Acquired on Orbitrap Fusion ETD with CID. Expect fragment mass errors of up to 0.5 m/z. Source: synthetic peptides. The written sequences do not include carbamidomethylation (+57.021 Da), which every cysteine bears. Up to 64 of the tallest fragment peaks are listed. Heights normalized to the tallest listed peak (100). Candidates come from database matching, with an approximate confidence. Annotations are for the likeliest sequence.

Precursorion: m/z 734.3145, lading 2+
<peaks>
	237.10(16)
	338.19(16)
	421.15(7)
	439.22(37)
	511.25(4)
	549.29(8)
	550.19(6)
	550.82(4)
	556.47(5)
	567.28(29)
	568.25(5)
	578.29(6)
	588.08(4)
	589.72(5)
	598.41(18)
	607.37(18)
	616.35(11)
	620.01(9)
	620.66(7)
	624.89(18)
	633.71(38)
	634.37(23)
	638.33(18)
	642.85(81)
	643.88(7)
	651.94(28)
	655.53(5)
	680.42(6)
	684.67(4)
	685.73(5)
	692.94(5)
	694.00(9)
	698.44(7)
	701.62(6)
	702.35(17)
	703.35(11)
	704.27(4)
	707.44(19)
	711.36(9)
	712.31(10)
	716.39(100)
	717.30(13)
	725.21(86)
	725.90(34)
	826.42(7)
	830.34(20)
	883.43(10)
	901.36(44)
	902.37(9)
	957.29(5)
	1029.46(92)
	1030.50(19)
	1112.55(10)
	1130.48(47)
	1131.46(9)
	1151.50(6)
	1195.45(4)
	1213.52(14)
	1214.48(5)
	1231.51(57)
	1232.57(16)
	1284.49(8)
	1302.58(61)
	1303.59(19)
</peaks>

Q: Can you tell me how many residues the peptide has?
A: A total of 15 residues.

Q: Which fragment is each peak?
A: 237.10 y2; 338.19 y3; 439.22 y4; 567.28 y5; 638.33 y6; 826.42 y8; 957.29 y9; 1151.50 y11; 620.01 y12^2; 655.53 y13^2; 511.25 b6; 830.34 b9; 901.36 b10; 1029.46 b11; 1130.48 b12; 1231.51 b13; 616.35 b13^2; 1302.58 b14; 651.94 b14^2; 421.15 y4-H2O; 549.29 y5-H2O; 711.36 b8-H2O; 883.43 b10-H2O; 1112.55 b12-H2O; 1213.52 b13-H2O; 1284.49 b14-H2O; 725.21 precursor-H2O^2; 568.25 y5 isotope; 902.37 b10 isotope; 1030.50 b11 isotope; 1131.46 b12 isotope; 1232.57 b13 isotope; 1303.59 b14 isotope

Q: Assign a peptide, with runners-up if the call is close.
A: ASASGHMSTAQTTAM[Oxidation] - near certain, 99%

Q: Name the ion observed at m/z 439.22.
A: At m/z 439.22 the ion is y4, which denotes the last 4 residues (TTAM), charge 1+.